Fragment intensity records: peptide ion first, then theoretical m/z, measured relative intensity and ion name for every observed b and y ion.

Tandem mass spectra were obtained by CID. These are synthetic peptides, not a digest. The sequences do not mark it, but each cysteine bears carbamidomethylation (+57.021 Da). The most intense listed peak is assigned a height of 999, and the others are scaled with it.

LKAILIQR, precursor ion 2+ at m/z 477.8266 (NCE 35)
175.1190 20 = y1 | 242.1863 220 = b2 | 303.1775 30 = y2 | 313.2234 80 = b3 | 416.2616 120 = y3 | 421.2845 150 = y7²⁺ | 426.3075 110 = b4 | 529.3456 240 = y4 | 539.3915 60 = b5 | 642.4297 240 = y5
652.4756 30 = b6 | 713.4669 999 = y6 | 780.5342 20 = b7

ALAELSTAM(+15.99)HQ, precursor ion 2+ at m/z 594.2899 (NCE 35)
185.1284 60 = b2 | 256.1656 100 = b3 | 284.1353 80 = y2 | 385.2082 230 = b4 | 402.1895 40 = y7²⁺ | 431.1707 240 = y3 | 466.7108 30 = y8²⁺ | 498.2922 470 = b5 | 502.2079 819 = y4 | 521.2553 40 = b10²⁺
558.7713 40 = y10²⁺ | 585.3243 639 = b6 | 603.2555 290 = y5 | 686.3719 60 = b7 | 690.2875 999 = y6 | 757.4091 80 = b8 | 803.3716 430 = y7 | 904.4445 70 = b9 | 932.4142 180 = y8 | 1003.4513 200 = y9
1041.5034 50 = b10

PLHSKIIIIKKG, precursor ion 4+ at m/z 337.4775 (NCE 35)
166.6183 10 = y3²⁺ | 174.6051 100 = b3²⁺ | 186.8040 50 = y5³⁺ | 204.1343 230 = y2 | 211.1441 40 = b2 | 218.1212 20 = b4²⁺ | 223.1603 160 = y4²⁺ | 224.4987 30 = y6³⁺ | 226.1429 40 = b6³⁺ | 262.1934 20 = y7³⁺
263.8376 40 = b7³⁺ | 279.7023 110 = y5²⁺ | 282.1686 110 = b5²⁺ | 301.5323 60 = b8³⁺ | 304.8917 50 = y8³⁺ | 332.2292 190 = y3 | 348.2030 90 = b3 | 379.5887 300 = y10³⁺ | 381.9253 200 = b10³⁺ | 392.7864 370 = y7²⁺
395.2527 300 = b7²⁺ | 417.2833 999 = y11³⁺ | 424.6236 130 = b11³⁺ | 435.2350 20 = b4 | 445.3133 470 = y4 | 451.7947 350 = b8²⁺ | 456.8339 90 = y8²⁺ | 500.3499 120 = y9²⁺ | 558.3973 180 = y5 | 563.3300 20 = b5
568.8793 30 = y10²⁺ | 671.4814 30 = y6 | 676.4141 30 = b6 | 784.5655 30 = y7

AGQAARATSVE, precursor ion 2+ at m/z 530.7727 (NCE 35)
247.1288 256 = y2 | 257.1244 105 = b3 | 328.1616 116 = b4 | 334.1609 302 = y3 | 364.1959 46 = b8²⁺ | 399.1987 372 = b5 | 407.7119 174 = b9²⁺ | 435.2086 163 = y4 | 457.2462 511 = b10²⁺ | 466.7434 209 = y9²⁺
495.2542 58 = y10²⁺ | 506.2457 81 = y5 | 555.2997 174 = b6 | 626.3369 256 = b7 | 662.3468 174 = y6 | 727.3846 999 = b8 | 733.3839 267 = y7 | 804.4210 325 = y8 | 814.4166 616 = b9 | 913.4850 801 = b10